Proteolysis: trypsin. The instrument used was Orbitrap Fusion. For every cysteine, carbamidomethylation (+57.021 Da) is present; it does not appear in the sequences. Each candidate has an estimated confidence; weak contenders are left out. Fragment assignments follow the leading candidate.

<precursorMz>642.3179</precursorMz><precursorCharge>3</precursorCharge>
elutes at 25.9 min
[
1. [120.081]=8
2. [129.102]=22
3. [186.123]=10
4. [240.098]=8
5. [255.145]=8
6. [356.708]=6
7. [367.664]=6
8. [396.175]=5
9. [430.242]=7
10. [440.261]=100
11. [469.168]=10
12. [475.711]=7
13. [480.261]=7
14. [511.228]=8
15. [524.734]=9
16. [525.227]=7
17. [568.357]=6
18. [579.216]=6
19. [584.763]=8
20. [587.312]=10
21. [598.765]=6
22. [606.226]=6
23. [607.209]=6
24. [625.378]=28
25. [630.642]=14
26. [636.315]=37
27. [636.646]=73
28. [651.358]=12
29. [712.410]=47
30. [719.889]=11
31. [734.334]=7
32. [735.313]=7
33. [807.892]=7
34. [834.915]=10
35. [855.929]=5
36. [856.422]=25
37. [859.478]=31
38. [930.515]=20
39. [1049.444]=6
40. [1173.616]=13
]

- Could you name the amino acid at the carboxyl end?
  Arginine, symbol R.

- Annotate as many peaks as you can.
  y(4)	440.261
y(5)	568.357
y(6)	625.378
y(7)	712.410
y(7) 2+	356.708
y(8)	859.478
y(8) 2+	430.242
y(9)	930.515
y(11)	1173.616
y(11) 2+	587.312
y(12) 2+	651.358
y(13) 2+	719.889
y(15) 2+	834.915
y(2)-NH3	255.145
b(2)-NH3	240.098
b(4)-H2O	469.168
b(5)-H2O	606.226
b(5)-NH3	607.209
b(6)-H2O 2+	367.664
b(7)-H2O 2+	396.175
b(9)-NH3	1049.444
b(9)-H2O 2+	524.734
b(9)-NH3 2+	525.227
b(10)-NH3 2+	598.765
precursor-H2O 3+	636.315
precursor-NH3 3+	636.646
int. KG	186.123
imm. F	120.081

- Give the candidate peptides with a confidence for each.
  QQDDHKGWAFSGKPAPR, probability 99%